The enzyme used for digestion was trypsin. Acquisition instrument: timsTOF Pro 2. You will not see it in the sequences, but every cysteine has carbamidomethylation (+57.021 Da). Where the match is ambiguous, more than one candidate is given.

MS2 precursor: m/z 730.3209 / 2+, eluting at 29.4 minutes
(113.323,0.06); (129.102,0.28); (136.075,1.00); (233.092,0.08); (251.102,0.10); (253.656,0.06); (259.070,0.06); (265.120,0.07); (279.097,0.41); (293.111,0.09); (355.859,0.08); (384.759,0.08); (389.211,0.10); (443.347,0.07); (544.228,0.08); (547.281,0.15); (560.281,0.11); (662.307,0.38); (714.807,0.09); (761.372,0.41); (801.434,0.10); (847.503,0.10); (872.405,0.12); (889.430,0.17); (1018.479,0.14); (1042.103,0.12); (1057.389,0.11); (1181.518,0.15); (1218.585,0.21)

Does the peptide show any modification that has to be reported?
The answer is no.

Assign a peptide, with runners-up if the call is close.
YDYEQVDSAGANK [firm]

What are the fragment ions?
389.211 -> y4, 547.281 -> y6, 662.307 -> y7, 761.372 -> y8, 889.430 -> y9, 1018.479 -> y10, 1181.518 -> y11, 279.097 -> b2, 129.102 -> y1-H2O, 872.405 -> y9-NH3, 251.102 -> a2, 293.111 -> internal-YE, 136.075 -> imm. Y